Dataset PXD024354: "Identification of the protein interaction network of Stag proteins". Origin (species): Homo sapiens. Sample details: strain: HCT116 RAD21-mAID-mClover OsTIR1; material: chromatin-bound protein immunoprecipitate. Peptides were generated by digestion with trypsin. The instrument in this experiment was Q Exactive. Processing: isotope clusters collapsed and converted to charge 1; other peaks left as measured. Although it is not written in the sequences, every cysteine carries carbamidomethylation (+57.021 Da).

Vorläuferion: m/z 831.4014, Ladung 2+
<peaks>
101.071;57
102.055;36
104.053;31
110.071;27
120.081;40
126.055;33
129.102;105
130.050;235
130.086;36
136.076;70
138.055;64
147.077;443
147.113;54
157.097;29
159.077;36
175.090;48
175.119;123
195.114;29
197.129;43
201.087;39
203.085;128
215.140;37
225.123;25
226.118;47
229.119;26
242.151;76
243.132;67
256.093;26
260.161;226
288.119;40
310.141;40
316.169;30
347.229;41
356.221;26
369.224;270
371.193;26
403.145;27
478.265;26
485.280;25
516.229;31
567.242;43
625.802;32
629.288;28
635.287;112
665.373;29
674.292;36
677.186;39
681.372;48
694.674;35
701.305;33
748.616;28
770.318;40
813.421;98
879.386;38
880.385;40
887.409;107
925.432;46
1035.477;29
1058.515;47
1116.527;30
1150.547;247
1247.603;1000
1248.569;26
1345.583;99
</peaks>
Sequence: KEEENASVIDSAELQ (fair)
Peaks accounted for: 101.071 [Imm-Q] | 102.055 [Imm-E] | 130.050 [y1-NH3] | 147.077 [y1] | 242.151 [y2-H2O] | 243.132 [y2-NH3] | 260.161 [y2] | 288.119 [internal SAE] | 371.193 [y3-H2O] | 403.145 [internal DSAE] | 516.229 [b4] | 701.305 [b6] | 887.409 [b8]